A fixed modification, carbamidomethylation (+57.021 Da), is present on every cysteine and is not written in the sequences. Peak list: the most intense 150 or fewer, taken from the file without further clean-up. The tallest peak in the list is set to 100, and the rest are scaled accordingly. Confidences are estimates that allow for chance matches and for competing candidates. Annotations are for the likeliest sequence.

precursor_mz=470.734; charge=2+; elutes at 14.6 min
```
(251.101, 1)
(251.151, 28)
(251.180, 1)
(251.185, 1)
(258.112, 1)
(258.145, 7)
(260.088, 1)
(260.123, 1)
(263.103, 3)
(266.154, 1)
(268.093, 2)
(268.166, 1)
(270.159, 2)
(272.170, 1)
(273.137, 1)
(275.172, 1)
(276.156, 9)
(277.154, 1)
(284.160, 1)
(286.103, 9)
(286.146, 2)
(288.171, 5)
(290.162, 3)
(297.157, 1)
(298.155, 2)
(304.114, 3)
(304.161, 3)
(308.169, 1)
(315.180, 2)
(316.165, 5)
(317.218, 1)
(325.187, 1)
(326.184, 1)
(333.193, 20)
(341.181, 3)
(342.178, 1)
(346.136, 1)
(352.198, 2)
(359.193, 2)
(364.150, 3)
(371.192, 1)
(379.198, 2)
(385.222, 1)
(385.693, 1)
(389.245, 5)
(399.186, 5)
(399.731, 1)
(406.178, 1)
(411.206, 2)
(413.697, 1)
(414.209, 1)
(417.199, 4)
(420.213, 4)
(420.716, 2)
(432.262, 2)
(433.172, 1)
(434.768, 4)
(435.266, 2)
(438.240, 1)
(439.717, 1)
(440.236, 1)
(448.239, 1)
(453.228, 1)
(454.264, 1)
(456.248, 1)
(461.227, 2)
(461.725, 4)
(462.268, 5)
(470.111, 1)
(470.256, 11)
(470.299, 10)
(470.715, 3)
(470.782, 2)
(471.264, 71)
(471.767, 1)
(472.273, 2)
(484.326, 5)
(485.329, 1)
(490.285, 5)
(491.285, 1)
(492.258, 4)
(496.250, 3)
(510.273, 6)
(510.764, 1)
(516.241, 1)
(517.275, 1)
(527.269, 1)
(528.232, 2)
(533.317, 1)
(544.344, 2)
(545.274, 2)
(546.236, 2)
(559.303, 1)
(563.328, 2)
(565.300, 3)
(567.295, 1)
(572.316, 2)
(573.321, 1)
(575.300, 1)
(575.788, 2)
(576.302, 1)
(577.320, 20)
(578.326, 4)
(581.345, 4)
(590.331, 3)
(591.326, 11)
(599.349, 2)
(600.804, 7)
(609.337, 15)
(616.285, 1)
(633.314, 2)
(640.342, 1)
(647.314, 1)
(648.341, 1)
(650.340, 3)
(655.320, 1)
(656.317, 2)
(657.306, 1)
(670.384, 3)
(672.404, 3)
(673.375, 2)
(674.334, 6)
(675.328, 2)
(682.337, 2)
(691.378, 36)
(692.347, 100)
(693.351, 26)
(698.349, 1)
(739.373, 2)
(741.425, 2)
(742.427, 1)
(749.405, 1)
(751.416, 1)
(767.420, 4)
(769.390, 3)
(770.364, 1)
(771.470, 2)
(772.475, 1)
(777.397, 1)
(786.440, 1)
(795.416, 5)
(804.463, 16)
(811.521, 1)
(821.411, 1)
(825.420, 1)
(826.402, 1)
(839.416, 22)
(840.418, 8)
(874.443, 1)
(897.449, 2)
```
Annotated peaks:
692.347 y6
693.351 y6 iso1
839.416 y7
577.320 y5
276.156 y2
286.103 internal-DST-H2O
840.418 y7 iso1
258.145 y2-H2O
674.334 y6-H2O
490.285 y4
578.326 y5 iso1
417.199 internal-DSTL
420.213 y7 2+
461.725 parent-H2O 2+
304.114 internal-DST
364.150 b3
675.328 y6-NH3
420.716 y7 2+ iso1
411.206 y7-H2O 2+
491.285 y4 iso1
821.411 y7-H2O
433.172 b4-H2O
Proposed sequence: TFDSTLEK
Probability: 0.99
Alternatives: none found
Modified residues: none
Intensity explained: 35%
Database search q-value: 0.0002
Organism: Myxococcus xanthus

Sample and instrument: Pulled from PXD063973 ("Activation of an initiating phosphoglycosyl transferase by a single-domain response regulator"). Sample source (organism): Myxococcus xanthus DK 1622. Conditions of this sample: strain: DK1622 background; material: cells. Peptides were generated by digestion with trypsin. The peptide ions were fragmented by HCD; the mass spectrometer was Orbitrap Exploris 480.